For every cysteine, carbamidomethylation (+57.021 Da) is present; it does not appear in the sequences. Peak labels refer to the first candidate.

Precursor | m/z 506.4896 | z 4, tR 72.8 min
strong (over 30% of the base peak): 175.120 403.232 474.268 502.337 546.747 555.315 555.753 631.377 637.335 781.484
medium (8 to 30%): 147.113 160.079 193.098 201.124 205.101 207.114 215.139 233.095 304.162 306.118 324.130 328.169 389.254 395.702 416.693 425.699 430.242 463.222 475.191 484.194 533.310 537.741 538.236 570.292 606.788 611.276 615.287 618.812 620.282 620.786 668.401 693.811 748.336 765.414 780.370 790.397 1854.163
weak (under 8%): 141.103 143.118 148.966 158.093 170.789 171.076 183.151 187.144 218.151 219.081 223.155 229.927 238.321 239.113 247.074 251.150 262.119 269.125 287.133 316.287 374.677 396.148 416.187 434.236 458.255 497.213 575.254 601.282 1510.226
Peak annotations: 158.093 -> y1-NH3, 175.120 -> y1, 239.113 -> internal HT, 262.119 -> internal FN, 287.133 -> y2-NH3, 304.162 -> y2, 306.118 -> b3-H2O, 324.130 -> b3, 374.677 -> b7++, 403.232 -> y3, 416.187 -> b8-H2O++, 463.222 -> internal EYAV, 474.268 -> y4, 546.747 -> b10-H2O++, 555.753 -> b10++, 611.276 -> b6, 620.282 -> b11-H2O++, 620.786 -> b11-H2O++ isotope, 637.335 -> y5, 693.811 -> b12++, 748.336 -> b7
Top candidate: EGHTSVHTFNFEYAVER - 99%
Modifications: none
Formula: C90H127N25O29
Mass error: +3.0 ppm
Share of listed intensity explained: 44%
Bonds covered: 9 of 16
From protein: Mitochondrial inner membrane m-AAA protease component paraplegin (Spg7, Q3ULF4)

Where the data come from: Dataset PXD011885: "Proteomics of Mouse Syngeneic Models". Species sampled: Mus musculus. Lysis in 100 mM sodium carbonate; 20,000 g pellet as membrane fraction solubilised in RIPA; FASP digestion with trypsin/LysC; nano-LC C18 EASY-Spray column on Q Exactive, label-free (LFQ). Conditions of this sample: strain: F9; tumor type: teratocarcinoma; extract: membrane-enriched fraction. Enzyme used for proteolysis: trypsin. Recorded with HCD fragmentation (instrument: Q Exactive).